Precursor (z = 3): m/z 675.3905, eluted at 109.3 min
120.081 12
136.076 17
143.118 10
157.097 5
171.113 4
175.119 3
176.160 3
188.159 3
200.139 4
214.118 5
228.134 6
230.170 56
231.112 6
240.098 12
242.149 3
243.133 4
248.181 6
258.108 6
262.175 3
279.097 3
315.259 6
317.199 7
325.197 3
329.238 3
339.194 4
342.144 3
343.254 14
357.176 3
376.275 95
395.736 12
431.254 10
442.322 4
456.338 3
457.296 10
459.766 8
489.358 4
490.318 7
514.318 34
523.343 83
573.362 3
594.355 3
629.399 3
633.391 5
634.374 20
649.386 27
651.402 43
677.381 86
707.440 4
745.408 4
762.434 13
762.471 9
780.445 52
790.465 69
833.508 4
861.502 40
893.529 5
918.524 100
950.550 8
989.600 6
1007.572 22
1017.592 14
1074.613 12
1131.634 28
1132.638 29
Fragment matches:
* 120.08 = F immonium
* 136.08 = Y immonium
* 143.12 = internal GI-CO
* 157.10 = internal GV
* 171.11 = internal GI
* 214.12 = internal GVG
* 228.13 = internal AGV
* 230.17 = whole tag
* 240.10 = internal EQ-H2O
* 242.15 = internal LAG
* 243.13 = internal IE
* 258.11 = internal EQ
* 262.18 = y2^2+
* 315.26 = a1
* 343.25 = b1
* 357.18 = internal GGIE
* 376.28 = y1
* 457.30 = b2
* 514.32 = b3
* 523.34 = y2
* 633.39 = y3-H2O
* 634.37 = y3-NH3
* 649.39 = a4
* 651.40 = y3
* 677.38 = b4
* 762.43 = y4-H2O
* 762.47 = a5
* 780.45 = y4
* 790.47 = b5
* 833.51 = a6
* 861.50 = b6
* 893.53 = y5
* 918.52 = b7
* 950.55 = y6
* 989.60 = a8
* 1007.57 = y7
* 1017.59 = b8
* 1074.61 = b9
* 1131.63 = b10
* 1132.64 = b10 isotope
Proposed sequence: (+229.16)-LNGYLAGVGGIEQFK(+229.16), almost certain, 99%
Molecular formula: C88[13C]8H152N20[15N]2O25
Calculated monoisotopic mass: 2023.1508 Da
Mass error: -0.6 ppm
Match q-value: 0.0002

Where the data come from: Biological source: Drosophila melanogaster. Conditions of this sample: run type: fraction series; strain: w1118; material: thorax (skeletal muscle), male; mixed conditions: age 1 week and 8 weeks; fraction: 8. Proteolytic enzyme: trypsin. The instrument in this experiment was Orbitrap Fusion; ions were fragmented by HCD.